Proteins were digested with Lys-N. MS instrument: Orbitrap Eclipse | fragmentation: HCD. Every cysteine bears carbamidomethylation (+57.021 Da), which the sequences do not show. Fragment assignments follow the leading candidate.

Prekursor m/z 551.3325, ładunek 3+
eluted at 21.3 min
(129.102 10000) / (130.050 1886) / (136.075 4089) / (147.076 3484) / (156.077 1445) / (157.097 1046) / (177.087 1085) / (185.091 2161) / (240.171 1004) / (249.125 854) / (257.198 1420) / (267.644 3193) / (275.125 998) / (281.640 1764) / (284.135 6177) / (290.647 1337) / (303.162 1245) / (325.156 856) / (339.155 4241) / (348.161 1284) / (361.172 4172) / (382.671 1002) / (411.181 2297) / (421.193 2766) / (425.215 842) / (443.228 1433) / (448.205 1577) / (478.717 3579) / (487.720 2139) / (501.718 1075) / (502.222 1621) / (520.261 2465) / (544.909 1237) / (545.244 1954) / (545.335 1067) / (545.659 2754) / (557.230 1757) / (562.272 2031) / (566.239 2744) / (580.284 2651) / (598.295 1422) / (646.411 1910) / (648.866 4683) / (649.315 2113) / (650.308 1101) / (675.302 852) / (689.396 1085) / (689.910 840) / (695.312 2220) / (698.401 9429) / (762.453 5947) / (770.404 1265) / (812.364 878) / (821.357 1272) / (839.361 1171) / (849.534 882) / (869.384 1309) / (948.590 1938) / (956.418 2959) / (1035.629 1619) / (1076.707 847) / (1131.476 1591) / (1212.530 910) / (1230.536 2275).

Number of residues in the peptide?
Its length is 16 residues.

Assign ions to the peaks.
177.087 y_2+, 361.172 y_4+, 448.205 y_5+, 770.404 y_8+, 648.866 y_13++, 698.401 y_14++, 762.453 y_15++, 257.198 b_2+, 129.102 b_2++, 1076.707 b_10+, 646.411 b_12++, 689.396 y_14-H2O++, 240.171 b_2-NH3+, 545.335 p-H2O+++, 545.659 p-NH3+++

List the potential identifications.
  KKVAVVRTPPKSPSSA | 0.99

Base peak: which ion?
m/z 129.102 is due to b_2++, that is, the first 2 residues (KK), charge 2+.

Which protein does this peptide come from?
Microtubule-associated protein tau (MAPT, P10636), residues 541 to 556.

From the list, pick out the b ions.
b2, b10 and b12.

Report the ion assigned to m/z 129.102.
m/z 129.102 is identified as b_2++, representing the first 2 residues (KK), charge 2+.